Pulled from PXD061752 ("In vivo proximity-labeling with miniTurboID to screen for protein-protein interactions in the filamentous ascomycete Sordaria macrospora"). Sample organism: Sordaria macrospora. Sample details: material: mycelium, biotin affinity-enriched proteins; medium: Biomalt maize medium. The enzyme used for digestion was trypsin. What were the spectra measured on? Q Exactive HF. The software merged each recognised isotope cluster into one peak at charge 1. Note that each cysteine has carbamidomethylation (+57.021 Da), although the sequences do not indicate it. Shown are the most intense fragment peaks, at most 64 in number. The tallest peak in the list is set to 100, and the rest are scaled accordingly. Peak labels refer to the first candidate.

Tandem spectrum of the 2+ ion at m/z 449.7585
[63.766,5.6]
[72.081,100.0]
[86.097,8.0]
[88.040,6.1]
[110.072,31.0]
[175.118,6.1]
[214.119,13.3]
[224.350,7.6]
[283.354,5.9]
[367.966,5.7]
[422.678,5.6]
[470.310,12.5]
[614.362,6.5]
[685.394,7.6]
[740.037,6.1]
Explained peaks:
175.118,y1
470.310,y4
614.362,y6
685.394,y7
214.119,b2
72.081,immonium V
Possible identities:
1. VNAGSPVVR, 99%
Mods: none | Chemical formula: C38H67N13O12 | Organism: Sordaria macrospora | Order not fixed by the main ion series: V1-N2, G4-S5, P6-V8